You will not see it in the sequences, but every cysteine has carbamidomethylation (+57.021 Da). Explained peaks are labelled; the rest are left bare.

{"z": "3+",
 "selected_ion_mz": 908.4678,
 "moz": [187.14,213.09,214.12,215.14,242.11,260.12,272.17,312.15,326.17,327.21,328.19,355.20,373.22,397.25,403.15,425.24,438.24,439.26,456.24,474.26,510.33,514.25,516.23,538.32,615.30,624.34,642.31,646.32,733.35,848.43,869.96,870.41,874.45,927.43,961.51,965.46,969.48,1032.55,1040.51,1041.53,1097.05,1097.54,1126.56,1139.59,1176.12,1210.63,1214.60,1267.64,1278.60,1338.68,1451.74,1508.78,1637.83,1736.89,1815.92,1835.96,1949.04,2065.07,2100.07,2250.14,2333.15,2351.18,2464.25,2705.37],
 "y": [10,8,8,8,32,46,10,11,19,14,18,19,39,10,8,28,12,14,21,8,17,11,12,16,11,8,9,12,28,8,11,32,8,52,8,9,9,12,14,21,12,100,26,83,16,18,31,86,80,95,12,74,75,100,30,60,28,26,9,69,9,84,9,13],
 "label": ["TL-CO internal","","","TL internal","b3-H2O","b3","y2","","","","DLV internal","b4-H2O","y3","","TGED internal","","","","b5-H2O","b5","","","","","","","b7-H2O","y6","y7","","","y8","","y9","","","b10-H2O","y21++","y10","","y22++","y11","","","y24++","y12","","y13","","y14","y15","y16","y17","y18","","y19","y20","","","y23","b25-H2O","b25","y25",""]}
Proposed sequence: TGTLTGEDLVVEGIAGLGLGHSGTDTPR
Chance of being right: 99%
Mods: none | Calculated mass: 2722.3774 Da | Bonds covered: 22 of 27 | Protein match: Uncharacterized protein (SMACR_08401, A0A8S8ZA57) | Location: 500-527 | Species: Sordaria macrospora | Precursor neutral mass: 2722.382 Da

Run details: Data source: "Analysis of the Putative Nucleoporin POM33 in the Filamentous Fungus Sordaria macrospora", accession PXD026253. Species sampled: Sordaria macrospora. Recorded for this sample: material: mycelium; medium: biomalt maize medium (BMM), liquid; time: 3 days growth; extract: anti-TagRFP-T pulldown, in-gel tryptic digest. Digested with trypsin. Data acquired on Q Exactive HF. Note that fragments of known charge are reported as if singly charged.